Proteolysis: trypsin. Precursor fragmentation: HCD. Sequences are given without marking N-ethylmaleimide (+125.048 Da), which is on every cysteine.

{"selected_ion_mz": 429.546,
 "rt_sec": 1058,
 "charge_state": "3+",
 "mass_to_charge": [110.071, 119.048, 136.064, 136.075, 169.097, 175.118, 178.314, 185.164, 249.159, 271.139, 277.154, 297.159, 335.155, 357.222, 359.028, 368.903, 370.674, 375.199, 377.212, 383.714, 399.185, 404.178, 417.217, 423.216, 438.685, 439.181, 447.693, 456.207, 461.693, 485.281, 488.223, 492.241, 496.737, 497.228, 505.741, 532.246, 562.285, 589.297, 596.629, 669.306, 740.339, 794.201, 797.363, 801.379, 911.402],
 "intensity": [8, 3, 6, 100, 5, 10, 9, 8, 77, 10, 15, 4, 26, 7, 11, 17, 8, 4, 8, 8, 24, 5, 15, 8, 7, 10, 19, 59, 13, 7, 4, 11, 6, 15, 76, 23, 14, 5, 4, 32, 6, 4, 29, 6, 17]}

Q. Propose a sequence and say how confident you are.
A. YIVNGAHDQNR (confident, 99%)

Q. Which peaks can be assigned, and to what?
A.
110.07: H immonium
136.08: Y immonium
175.12: y1
249.16: a2
271.14: VNG internal
277.15: b2
335.16: y5²⁺
370.67: y6²⁺
399.19: y7²⁺
417.22: y3
447.69: y8-NH3²⁺
456.21: y8²⁺
496.74: y9-H2O²⁺
497.23: y9-NH3²⁺
505.74: y9²⁺
532.25: y4
562.29: y10²⁺
669.31: y5
740.34: y6
797.36: y7
911.40: y8

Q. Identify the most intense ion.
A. m/z 136.075: Y immonium, the immonium ion of tyrosine.

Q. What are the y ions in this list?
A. y1, y3, y4, y5, y6, y7, y8, y9 and y10.

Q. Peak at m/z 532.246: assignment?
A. The peak at m/z 532.246 is assigned to y4, which represents the last 4 residues (DQNR), charge 1+.

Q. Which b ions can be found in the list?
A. b2.